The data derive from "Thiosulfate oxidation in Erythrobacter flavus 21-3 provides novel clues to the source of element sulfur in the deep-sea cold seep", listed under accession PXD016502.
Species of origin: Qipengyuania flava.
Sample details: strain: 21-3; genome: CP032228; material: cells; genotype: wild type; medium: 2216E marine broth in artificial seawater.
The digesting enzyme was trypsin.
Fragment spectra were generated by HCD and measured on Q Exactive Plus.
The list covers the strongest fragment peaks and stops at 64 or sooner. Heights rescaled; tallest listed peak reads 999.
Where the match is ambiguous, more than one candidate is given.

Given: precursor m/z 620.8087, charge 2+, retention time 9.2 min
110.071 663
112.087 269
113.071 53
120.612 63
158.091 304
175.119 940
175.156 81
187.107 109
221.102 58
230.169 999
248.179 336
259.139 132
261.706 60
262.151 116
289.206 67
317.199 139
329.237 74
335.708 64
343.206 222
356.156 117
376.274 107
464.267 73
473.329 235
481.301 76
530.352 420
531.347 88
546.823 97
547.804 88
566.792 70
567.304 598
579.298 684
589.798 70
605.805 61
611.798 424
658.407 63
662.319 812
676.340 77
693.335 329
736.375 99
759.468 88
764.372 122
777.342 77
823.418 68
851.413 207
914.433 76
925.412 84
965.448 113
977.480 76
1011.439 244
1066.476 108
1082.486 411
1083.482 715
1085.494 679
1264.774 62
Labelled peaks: y1 +R 175.119 | y6 662.319 | y7 +D 777.342 | b1 +(tmt)-S 317.199 | b2 +F 464.267 | b3 +D 579.298 | b4 +N 693.335 | b5 +A 764.372 | b6 +S 851.413 | b7 +N 965.448 | y1-NH3 158.091 | y2-NH3 259.139 | a1 289.206 | a5 736.375 | p-H2O^2 611.798 | Imm-R-NH3 112.087 | cleaved tag 230.169
Possible identities:
#1 (tmt)-SFDNASNTR 99%
Theoretical neutral mass: 1239.6047 Da
Precursor mass error: -1.5 ppm
Matched intensity: 46%
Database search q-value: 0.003
From protein: TonB-dependent receptor (D0Y83_00290, A0A5P6N7C1)
Location: 564-572
Protein's organism: Qipengyuania flava
Observed mass: 1239.603 Da
Termini: one end was not made by the enzyme
Order not fixed by the main ion series: none